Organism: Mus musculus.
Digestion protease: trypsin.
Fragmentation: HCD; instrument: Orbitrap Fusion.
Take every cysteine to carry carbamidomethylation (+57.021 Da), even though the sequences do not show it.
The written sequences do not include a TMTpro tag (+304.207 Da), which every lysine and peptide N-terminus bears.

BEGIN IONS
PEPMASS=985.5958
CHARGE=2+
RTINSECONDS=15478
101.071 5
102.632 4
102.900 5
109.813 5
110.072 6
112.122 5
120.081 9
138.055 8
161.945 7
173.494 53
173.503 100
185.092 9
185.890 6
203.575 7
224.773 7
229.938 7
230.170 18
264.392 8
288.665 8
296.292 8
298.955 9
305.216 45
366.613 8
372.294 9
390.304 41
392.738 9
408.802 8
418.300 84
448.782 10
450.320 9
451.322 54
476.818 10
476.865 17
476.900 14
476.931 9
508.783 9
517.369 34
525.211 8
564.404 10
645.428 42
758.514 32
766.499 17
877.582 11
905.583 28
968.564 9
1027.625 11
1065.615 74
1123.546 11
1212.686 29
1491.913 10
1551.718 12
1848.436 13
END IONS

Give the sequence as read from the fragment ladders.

The precursor has m/z 985.5958 and charge 2+, which gives a neutral mass of 1969.177 Da.

y ions: C-terminus first, starting mass water plus a proton (19.018):
y1 451.322: +432.304 = K(+304.21)
y2 564.404: +113.082 = L/I
y4 766.499: +202.095 = a gap that fits A + M, or T + T (order open)
y6 968.564: +202.065 = a gap that fits A + M, or D + S (order open)
y7 1065.615: +97.051 = P
y8 1212.686: +147.071 = F
Delta mass, final y ion to intact peptide (MH+): 757.50 = a gap, left open

b ladder (N-terminus first), start = proton (1.007):
b1 418.300: +417.293 = L/I with the terminal +304.21
b2 517.369: +99.069 = V
b3 645.428: +128.059 = Q
b4 758.514: +113.086 = L/I
b5 905.583: +147.069 = F

These singly charged ions give only part of the sequence: LVQLFP(202.065 Da)(202.095 Da)LK. Any L could be I.

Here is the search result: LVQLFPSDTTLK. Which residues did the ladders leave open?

- SD: calculated 202.059, observed 202.065
- TT: calculated 202.095, observed 202.095
The peptide's calculated mass is 1969.175 Da.

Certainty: 0.99
Assignments:
- 418.30: b1
- 1065.62: y7
- 451.32: y1
- 305.22: cleaved tag
- 645.43: b3
- 390.30: a1
- 517.37: b2
- 758.51: b4
- 1212.69: y8
- 905.58: b5
- 766.50: y4
- 877.58: a5
- 564.40: y2
- 185.09: int(PS)
- 120.08: F immonium
- 968.56: y6
- 101.07: Q immonium